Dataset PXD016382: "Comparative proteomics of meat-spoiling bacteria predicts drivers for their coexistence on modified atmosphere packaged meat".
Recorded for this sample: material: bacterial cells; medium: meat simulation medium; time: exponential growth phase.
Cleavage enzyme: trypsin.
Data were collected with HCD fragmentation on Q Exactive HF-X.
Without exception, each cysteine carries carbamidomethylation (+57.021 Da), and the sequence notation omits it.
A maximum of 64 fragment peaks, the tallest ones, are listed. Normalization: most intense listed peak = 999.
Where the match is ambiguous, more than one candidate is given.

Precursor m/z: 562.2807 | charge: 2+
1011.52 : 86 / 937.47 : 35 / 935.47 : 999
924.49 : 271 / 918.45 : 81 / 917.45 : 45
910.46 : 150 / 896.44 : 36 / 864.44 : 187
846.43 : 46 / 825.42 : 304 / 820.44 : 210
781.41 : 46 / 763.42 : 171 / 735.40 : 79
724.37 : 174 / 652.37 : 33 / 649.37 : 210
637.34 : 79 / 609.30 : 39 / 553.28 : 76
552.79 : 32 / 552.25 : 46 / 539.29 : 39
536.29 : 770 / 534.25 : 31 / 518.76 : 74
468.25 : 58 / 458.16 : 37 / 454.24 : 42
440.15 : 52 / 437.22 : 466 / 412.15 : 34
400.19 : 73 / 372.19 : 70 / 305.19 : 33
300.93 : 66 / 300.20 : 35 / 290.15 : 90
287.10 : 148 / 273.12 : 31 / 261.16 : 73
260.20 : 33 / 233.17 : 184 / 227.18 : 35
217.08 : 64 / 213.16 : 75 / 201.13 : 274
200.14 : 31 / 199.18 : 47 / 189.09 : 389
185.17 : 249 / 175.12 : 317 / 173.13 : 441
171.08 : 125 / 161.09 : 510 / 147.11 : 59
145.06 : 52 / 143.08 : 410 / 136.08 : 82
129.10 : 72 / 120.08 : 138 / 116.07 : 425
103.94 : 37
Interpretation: STN(+0.98)GNIVFDR
P(correct): 0.99
Next best: nothing close
Mods: deamidation on N3 | Precursor error: +14.5 ppm | Bonds covered: 9 of 9 | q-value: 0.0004 | From protein: Daptomycin-sensing surface protein LiaX (liaX, A0AAW9JQL8) | Position in protein: 376-385 | Protein's organism: Carnobacterium maltaromaticum | Neutral mass: 1122.547 Da
Fragment matches: 935.47 y8, 536.29 y4, 161.09 a2, 437.22 y3, 189.09 b2, 175.12 y1, 185.17 int(IV-CO), 649.37 y5, 820.44 y7, 763.42 y6, 287.10 int(N(+0.98)GN), 120.08 immonium F, 171.08 b2-H2O, 290.15 y2, 918.45 y8-NH3, 213.16 int(IV), 518.76 y9++, 400.19 int(N(+0.98)GNI), 217.08 int(TN(+0.98)), 917.45 y8-H2O, 458.16 b5-NH3, 273.12 y2-NH3